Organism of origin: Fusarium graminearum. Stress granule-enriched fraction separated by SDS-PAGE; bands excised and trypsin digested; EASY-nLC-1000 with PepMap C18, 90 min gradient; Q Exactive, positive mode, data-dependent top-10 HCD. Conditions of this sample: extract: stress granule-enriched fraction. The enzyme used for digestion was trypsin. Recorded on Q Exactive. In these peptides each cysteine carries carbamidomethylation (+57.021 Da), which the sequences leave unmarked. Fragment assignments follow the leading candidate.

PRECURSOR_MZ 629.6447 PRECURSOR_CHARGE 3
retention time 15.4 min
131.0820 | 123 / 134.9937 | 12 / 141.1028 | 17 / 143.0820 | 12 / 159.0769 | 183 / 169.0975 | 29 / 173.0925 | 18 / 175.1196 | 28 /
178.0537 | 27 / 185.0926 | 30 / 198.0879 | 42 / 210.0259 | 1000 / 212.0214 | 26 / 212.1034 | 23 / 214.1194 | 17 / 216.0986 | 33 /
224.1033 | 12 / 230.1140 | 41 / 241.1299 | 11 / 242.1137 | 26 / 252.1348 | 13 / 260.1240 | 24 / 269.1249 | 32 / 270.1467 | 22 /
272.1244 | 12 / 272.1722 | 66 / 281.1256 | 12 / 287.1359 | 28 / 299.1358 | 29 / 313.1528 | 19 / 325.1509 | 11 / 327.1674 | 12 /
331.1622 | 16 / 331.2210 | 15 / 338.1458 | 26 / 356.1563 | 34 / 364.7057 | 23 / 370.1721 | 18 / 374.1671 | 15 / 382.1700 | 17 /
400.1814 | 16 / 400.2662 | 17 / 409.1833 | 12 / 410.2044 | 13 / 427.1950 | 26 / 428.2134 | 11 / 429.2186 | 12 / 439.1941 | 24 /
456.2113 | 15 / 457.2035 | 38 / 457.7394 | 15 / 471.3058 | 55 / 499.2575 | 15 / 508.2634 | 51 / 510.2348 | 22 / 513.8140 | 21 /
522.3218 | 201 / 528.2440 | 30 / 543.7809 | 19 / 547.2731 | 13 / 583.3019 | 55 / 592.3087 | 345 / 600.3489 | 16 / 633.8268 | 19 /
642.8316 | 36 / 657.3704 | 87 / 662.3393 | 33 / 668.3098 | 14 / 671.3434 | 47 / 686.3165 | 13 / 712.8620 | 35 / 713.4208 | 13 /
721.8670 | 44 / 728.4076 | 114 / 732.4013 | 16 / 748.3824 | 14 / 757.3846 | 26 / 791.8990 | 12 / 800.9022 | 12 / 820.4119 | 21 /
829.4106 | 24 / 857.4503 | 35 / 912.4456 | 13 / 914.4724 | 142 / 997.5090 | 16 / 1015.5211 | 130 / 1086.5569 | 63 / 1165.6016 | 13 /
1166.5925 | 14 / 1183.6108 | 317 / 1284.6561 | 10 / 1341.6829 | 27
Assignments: y_1+ +R = 175.1196, y_2+ +P = 272.1722, y_3+ +K = 400.2662, y_4+ +A = 471.3058, y_5+ +E = 600.3489, y_6+ +G = 657.3704, y_7+ +A = 728.4076, y_7++ = 364.7057, y_8+ +E = 857.4503, y_9+ +G = 914.4724, y_9++ = 457.7394, y_10+ +T = 1015.5211, y_10++ = 508.2634, y_11+ +A = 1086.5569, y_11++ = 543.7809, y_12+ +P = 1183.6108, y_12++ = 592.3087, y_13+ +T = 1284.6561, y_13++ = 642.8316, y_14+ +G = 1341.6829, y_14++ = 671.3434, y_15++ +T = 721.8670, y_16++ +A = 757.3846, y_17++ +S = 800.9022, y_18++ +G = 829.4106, b_2+ +SA = 159.0769, b_3+ +A = 230.1140, b_4+ +G = 287.1359, b_5+ +S = 374.1671, y_10-H2O+ = 997.5090, y_10-H2O++ = 499.2575, y_12-H2O+ = 1165.6016, y_12-NH3+ = 1166.5925, y_12-H2O++ = 583.3019, y_13-H2O++ = 633.8268, y_14-H2O++ = 662.3393, y_15-H2O++ = 712.8620, y_16-H2O++ = 748.3824, y_17-H2O++ = 791.8990, y_18-H2O++ = 820.4119, b_3-H2O+ = 212.1034, b_4-H2O+ = 269.1249, b_5-H2O+ = 356.1563, b_6-H2O+ = 427.1950, b_7-H2O+ = 528.2440, b_9-H2O+ = 686.3165, a_2+ = 131.0820, internal-PA-CO = 141.1028, internal-AA = 143.0820, internal-PA = 169.0975, internal-AT = 173.0925, internal-AGS-H2O = 198.0879, internal-AGS = 216.0986, internal-SAT-H2O = 242.1137, internal-TPA-H2O = 252.1348, internal-SAT = 260.1240, internal-TPA = 270.1467, internal-GTPA = 327.1674, internal-ATGT = 331.1622, internal-PATGE = 456.2113
First choice: SAAGSATGTPATGEAGEAKPR (0.99)
PTMs: none
Elemental formula: C76H127N25O31
Share of listed intensity explained: 62%
Bonds covered: 19 of 20
Order not fixed by the main ion series: S1-A2